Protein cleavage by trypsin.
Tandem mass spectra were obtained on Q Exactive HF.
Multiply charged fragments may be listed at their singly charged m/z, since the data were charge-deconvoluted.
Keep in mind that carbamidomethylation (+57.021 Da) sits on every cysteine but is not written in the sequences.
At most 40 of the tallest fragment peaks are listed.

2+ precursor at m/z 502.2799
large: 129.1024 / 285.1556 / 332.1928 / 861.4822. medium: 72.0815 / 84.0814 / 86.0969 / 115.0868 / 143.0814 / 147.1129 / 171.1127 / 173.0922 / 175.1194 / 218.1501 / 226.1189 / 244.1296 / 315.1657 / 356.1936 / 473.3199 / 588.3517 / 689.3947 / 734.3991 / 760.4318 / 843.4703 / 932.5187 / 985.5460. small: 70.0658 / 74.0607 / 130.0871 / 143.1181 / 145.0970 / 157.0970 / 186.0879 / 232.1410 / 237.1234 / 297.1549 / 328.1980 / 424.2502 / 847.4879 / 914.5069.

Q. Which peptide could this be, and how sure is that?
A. AATATDKIGR (99%)

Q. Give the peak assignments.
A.
ion	m/z
y1	175.12
y2	232.14
y4	473.32
y5	588.35
y6	689.39
y7	760.43
y8	861.48
y9	932.52
b2	143.08
b3	244.13
b4	315.17
y3-17	328.20
y8-18	843.47
y9-18	914.51
b3-18	226.12
b4-18	297.15
a2	115.09
int IG-28	143.12
int AT-28	145.10
int IG	171.11
int AT	173.09
immonium T	74.06
immonium K-17	84.08
immonium L/I	86.10

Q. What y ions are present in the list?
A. y1, y2, y4, y5, y6, y7, y8 and y9.

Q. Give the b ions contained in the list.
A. b2, b3 and b4.

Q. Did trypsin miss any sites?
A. Uncut after K7; total 1.

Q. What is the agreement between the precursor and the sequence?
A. m/z calculated: 502.2802. Resulting error: -0.6 ppm.